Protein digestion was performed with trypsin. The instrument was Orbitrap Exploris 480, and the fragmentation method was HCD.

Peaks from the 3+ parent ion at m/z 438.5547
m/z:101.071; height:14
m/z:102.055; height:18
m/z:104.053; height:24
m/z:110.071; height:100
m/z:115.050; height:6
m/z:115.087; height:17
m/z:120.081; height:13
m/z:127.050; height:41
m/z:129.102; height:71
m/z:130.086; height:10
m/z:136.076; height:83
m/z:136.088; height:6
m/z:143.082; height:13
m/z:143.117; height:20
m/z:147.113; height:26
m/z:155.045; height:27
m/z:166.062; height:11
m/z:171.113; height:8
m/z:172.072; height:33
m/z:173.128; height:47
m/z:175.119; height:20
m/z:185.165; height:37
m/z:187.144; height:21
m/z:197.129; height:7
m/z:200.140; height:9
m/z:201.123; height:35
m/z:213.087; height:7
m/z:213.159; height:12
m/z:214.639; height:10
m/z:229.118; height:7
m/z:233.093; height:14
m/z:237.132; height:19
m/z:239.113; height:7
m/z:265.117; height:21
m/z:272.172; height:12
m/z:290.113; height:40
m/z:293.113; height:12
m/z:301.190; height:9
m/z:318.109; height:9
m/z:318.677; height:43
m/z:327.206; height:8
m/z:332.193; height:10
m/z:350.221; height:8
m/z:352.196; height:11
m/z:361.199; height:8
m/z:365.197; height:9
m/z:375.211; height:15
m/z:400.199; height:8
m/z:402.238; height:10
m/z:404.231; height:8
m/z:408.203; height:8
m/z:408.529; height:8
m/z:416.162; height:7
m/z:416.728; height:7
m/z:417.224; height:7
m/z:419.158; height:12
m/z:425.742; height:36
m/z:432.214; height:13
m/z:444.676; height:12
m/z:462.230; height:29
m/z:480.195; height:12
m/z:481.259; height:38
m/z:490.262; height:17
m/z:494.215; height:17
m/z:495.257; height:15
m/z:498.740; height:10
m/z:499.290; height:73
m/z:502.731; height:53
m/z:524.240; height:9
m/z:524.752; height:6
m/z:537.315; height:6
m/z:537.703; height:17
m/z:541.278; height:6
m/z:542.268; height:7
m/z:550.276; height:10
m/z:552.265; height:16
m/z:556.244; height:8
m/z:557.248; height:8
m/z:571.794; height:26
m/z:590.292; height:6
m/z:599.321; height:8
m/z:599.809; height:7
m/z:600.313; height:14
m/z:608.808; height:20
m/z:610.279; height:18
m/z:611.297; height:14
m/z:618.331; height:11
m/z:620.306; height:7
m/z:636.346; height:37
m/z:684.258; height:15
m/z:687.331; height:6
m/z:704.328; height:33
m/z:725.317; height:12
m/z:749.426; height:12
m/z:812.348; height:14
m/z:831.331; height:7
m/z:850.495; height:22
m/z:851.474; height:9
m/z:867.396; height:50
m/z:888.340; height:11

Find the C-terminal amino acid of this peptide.
That is lysine (K).

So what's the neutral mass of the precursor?
The m/z less the proton mass (1.00728), all multiplied by 3, is 1312.642 Da.

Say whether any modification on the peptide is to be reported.
No.

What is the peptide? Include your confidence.
GNYETLHPTGPK (99%)

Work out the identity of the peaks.
147.113,y1
301.190,y3
402.238,y4
499.290,y5
636.346,y6
318.677,y6²⁺
749.426,y7
425.742,y8²⁺
490.262,y9²⁺
571.794,y10²⁺
172.072,b2
129.102,y1-H2O
130.086,y1-NH3
618.331,y6-H2O
417.224,y8-NH3²⁺
481.259,y9-H2O²⁺
620.306,y11-NH3²⁺
155.045,b2-NH3
318.109,b3-NH3
352.196,int TLH
102.055,Imm-E
110.071,Imm-H
136.076,Imm-Y
Likely co-fragmented peptide: VLVHYGGQSAER, charge 3, m/z 439.23; its peaks: y1 175.119, b2 213.159, y4 462.230, y5 590.292, y7 704.328, y8 867.396